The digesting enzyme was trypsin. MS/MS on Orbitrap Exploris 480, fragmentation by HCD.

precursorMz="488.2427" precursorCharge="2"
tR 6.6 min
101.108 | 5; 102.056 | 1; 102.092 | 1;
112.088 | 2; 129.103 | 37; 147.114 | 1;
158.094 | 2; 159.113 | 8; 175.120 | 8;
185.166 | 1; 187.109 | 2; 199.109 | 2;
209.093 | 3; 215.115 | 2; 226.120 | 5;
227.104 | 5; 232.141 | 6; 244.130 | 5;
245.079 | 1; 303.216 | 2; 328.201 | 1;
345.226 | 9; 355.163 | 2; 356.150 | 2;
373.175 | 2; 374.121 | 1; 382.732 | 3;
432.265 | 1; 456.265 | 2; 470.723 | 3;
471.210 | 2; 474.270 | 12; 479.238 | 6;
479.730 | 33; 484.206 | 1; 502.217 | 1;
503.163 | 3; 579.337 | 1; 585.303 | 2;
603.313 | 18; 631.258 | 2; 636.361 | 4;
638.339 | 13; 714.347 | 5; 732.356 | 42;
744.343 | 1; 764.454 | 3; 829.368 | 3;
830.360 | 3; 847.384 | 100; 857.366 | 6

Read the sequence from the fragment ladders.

Taking the precursor at m/z 488.2427 with its charge of 2+, we get a neutral mass of 974.471 Da.

Stepping through the y ions from the C-terminus, beginning from water plus a proton (19.018):
y1 175.120: +156.102 = R
y2 232.141: +57.021 = G
y3 345.226: +113.085 = L/I
y4 474.270: +129.044 = E
y5 603.313: +129.043 = E
y6 732.356: +129.043 = E
y7 847.384: +115.028 = D
From the final y ion to the full peptide (MH+): 128.09 = K

Reading the b ions from the N-terminus, with a proton (1.007) as the start:
b2 244.130: +243.123 = a gap, perhaps D + K, or R + S
b3 373.175: +129.045 = E
b4 502.217: +129.042 = E
b5 631.258: +129.041 = E
b6 744.343: +113.085 = L/I
The last b ion falls 213.12 short of MH+ minus water, which corresponds to a gap, perhaps G + R, or N + V

For the matched peptide, KDEEEIGR, the calculated mass is 974.467 Da. The masses do not tell L from I, so that choice is not read from the ladders.

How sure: firm
Labelled peaks:
101.108: a1
102.056: E immonium
112.088: R-17 immonium
158.094: y1-17
175.120: y1
215.115: y2-17
226.120: b2-18
227.104: b2-17
232.141: y2
244.130: b2
245.079: int(DE)
328.201: y3-17
345.226: y3
355.163: b3-18
356.150: b3-17
373.175: b3
374.121: int(DEE)
474.270: y4
479.238: p-18(2+)
479.730: p-17(2+)
484.206: b4-18
502.217: b4
503.163: int(DEEE)
585.303: y5-18
603.313: y5
631.258: b5
714.347: y6-18
732.356: y6
744.343: b6
829.368: y7-18
830.360: y7-17
847.384: y7